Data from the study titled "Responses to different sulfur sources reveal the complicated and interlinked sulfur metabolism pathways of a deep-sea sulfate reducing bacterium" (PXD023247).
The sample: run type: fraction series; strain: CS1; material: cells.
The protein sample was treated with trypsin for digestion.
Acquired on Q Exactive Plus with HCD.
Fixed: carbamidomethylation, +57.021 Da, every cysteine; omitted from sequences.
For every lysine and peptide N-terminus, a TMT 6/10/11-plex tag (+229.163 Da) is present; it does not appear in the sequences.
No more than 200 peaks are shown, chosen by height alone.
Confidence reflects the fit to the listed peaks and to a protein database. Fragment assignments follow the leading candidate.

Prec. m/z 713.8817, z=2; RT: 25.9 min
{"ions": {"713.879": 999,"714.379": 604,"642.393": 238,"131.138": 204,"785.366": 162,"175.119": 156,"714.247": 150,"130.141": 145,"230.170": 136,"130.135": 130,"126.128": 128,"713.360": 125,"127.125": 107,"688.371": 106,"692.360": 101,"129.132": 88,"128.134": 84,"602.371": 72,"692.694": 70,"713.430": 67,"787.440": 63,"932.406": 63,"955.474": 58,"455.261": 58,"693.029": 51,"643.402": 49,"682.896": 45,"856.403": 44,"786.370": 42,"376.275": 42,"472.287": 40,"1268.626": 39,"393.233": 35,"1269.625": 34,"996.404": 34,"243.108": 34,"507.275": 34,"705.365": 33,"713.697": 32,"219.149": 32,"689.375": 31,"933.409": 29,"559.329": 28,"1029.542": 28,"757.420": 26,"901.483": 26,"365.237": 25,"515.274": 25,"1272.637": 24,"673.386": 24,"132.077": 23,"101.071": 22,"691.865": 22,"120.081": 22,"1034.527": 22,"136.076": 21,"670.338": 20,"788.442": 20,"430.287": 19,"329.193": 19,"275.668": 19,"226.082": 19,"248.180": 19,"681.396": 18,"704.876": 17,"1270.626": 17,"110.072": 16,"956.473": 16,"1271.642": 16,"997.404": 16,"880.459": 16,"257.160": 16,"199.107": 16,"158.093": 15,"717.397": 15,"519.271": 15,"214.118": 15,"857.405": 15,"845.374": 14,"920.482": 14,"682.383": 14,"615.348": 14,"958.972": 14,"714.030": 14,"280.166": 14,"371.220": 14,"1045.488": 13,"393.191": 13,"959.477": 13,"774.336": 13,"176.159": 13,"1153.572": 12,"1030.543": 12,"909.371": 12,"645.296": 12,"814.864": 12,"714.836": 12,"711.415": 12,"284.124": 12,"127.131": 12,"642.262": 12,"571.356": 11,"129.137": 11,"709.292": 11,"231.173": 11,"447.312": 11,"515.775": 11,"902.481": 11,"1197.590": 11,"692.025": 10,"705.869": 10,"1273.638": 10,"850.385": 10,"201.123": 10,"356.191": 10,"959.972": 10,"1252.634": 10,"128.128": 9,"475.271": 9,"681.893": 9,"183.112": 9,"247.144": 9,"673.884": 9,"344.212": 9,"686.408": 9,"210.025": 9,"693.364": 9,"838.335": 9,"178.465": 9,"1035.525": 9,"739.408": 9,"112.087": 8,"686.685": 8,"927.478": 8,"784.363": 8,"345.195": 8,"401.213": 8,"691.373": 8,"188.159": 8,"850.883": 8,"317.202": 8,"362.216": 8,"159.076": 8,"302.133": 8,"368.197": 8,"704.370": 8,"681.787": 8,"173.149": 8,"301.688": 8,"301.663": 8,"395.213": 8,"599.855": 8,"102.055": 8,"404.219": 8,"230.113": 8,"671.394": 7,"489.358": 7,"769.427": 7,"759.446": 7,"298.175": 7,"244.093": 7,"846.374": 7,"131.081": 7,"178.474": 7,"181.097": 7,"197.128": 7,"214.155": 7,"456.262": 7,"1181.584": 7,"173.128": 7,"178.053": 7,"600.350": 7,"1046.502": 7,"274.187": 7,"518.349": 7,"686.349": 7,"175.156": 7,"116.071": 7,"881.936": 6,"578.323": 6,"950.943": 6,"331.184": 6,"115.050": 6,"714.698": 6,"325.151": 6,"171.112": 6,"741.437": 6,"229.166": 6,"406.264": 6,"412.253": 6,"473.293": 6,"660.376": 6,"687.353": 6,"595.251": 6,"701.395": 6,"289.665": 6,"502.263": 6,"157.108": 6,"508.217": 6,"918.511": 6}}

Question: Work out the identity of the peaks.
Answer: 175.119 (y1), 274.187 (y2), 472.287 (y4), 571.356 (y5), 642.393 (y6), 757.420 (y7), 920.482 (y8), 1034.527 (y9), 393.233 (b1), 507.275 (b2), 670.338 (b3), 785.366 (b4), 856.403 (b5), 955.474 (b6), 1153.572 (b8), 1252.634 (b9), 157.108 (y1-H2O), 158.093 (y1-NH3), 257.160 (y2-NH3), 455.261 (y4-NH3), 739.408 (y7-H2O), 365.237 (a1), 927.478 (a6), 704.876 (prec-H2O(2+)), 705.365 (prec-NH3(2+)), 713.879 (prec(2+)), 280.166 (int. VPT-H2O), 298.175 (int. VPT), 112.087 (Imm-R-NH3), 136.076 (Imm-Y), 230.170 (intact tag), 126.128 (tag reporter), 127.125 (tag reporter), 127.131 (tag reporter), 128.128 (tag reporter), 128.134 (tag reporter), 129.132 (tag reporter), 129.137 (tag reporter), 130.135 (tag reporter), 130.141 (tag reporter), 131.138 (tag reporter), 231.173 (intact tag+i), 456.262 (y4-NH3+i), 473.293 (y4+i), 643.402 (y6+i), 705.869 (prec-NH3(2+)+i), 714.379 (prec(2+)+i), 786.370 (b4+i), 857.405 (b5+i), 956.473 (b6+i), 1035.525 (y9+i)

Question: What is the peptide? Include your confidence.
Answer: YNYN(deam)AVPTVR (confidence 99%)

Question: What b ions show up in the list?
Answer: b1, b2, b3, b4, b5, b6, b8 and b9.

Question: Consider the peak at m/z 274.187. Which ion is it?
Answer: m/z 274.187: y2, the last 2 residues (VR), charge 1+.

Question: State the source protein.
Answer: Heterodisulfide reductase subunit C (DQK91_21710, A0A6P1ZB23), residues 103 to 112 (not unique: other genes encoding it, 3).

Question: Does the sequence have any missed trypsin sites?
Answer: Missed cleavages: none.